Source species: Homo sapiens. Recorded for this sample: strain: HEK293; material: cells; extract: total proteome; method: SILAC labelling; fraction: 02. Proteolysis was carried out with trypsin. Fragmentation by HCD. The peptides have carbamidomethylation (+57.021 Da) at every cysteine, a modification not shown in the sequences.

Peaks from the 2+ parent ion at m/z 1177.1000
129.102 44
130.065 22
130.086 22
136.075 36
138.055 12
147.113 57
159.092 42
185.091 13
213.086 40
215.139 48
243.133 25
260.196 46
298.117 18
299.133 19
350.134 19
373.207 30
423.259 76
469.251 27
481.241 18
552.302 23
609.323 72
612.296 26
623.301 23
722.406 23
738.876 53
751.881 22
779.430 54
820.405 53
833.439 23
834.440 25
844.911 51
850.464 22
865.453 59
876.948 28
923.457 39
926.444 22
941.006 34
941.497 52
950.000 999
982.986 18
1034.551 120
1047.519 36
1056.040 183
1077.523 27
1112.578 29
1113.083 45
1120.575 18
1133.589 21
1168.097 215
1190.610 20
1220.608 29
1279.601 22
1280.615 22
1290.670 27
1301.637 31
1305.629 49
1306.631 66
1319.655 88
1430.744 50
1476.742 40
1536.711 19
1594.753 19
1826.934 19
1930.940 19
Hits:
1. ELPDPSQRPLGEPSAGLGEYLK - firm
Mods: none | Theoretical neutral mass: 2352.1961 Da | Intensity explained: 73% | Backbone bonds with an ion: 15 of 21 | From protein: Chromobox protein homolog 8 (CBX8, Q9HC52) | Organism: Homo sapiens | Precursor neutral mass: 2352.185 Da | Order not shown by the fragments: P3-D4, P5-R8, P9-L10, P13-S14
Explained peaks: 950.000 = y18^2, 1168.097 = precursor-H2O^2, 1056.040 = y20^2, 1034.551 = y10, 1319.655 = b12, 423.259 = y3, 609.323 = y5, 147.113 = y1, 779.430 = y7, 1430.744 = y14, 215.139 = a2, 260.196 = y2, 1113.083 = y21^2 M+1, 129.102 = y1-H2O, 213.086 = internal PD, 923.457 = b8, 136.075 = Imm-Y, 1301.637 = b12-H2O, 1112.578 = y21^2, 1220.608 = y12, 469.251 = internal PSQR, 243.133 = b2, 834.440 = y8-NH3 M+1, 833.439 = y8-NH3, 722.406 = y6, 552.302 = y4, 850.464 = y8, 130.086 = y1-NH3, 1133.589 = b10, 1190.610 = b11, 350.134 = internal GEY, 1930.940 = b19, 185.091 = internal PS